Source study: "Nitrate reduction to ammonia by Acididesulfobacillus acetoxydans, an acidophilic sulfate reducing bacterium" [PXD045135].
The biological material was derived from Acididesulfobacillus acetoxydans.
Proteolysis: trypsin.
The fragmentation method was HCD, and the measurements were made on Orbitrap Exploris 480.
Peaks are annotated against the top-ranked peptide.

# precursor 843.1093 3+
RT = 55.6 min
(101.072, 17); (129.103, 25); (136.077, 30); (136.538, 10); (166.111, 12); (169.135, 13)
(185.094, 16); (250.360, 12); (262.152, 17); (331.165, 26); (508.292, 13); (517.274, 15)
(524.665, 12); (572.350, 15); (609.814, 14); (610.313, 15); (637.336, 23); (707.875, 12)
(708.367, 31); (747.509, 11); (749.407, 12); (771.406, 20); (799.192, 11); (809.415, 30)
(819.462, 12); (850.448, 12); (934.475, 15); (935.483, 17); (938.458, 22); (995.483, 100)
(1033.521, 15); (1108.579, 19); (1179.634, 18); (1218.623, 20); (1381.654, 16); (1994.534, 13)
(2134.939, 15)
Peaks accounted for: 262.15 [y2], 508.29 [y4], 637.34 [y5], 708.37 [y6], 809.42 [y7], 938.46 [y8], 995.48 [y9], 1108.58 [y10], 1381.65 [y13], 935.48 [y17^2], 331.17 [b3], 771.41 [b7], 934.48 [b8], 1033.52 [b9], 185.09 [b2-H2O], 101.07 [immonium Q], 136.08 [immonium Y]
Best hit: TTQMPVIYVISDALGETAEFVSR, probability 90%
Modified residues: none
Mass error: +15.2 ppm
Bond coverage: 14 of 22
Protein match: Putative pyruvate, phosphate dikinase regulatory protein (DEACI_1287, A0A8S0X271)